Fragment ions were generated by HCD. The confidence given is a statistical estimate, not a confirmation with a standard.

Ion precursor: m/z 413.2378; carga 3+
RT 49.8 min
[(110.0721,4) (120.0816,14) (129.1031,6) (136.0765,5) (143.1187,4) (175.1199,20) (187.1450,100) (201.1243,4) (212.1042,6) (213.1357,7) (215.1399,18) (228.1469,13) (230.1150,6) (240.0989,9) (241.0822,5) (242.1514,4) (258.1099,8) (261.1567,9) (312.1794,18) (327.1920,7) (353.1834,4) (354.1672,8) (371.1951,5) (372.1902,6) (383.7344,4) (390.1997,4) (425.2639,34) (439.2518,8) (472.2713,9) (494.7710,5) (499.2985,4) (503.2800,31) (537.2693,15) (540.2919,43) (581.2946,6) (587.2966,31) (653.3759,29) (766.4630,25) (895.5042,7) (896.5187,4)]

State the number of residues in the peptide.
10 residues in total.

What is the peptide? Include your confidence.
TLQELLDLHR
Confidence in the match: near certain

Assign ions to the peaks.
immonium H at 110.0721; y(1)+ at 175.1199; a(2)+ at 187.1450; y(3)++ at 213.1357; b(2)+ at 215.1399; int. QE-CO at 230.1150; int. QE-H2O at 240.0989; int. LQ at 242.1514; int. QE at 258.1099; y(2)+ at 312.1794; y(5)++ at 327.1920; int. LQE-H2O at 353.1834; int. LQE at 371.1951; y(6)++ at 383.7344; y(3)+ at 425.2639; y(7)-H2O++ at 439.2518; y(8)-H2O++ at 503.2800; y(4)+ at 540.2919; y(5)+ at 653.3759; y(6)+ at 766.4630; y(7)+ at 895.5042

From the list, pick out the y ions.
y1, y2, y3, y4, y5, y6 and y7.

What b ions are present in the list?
b2.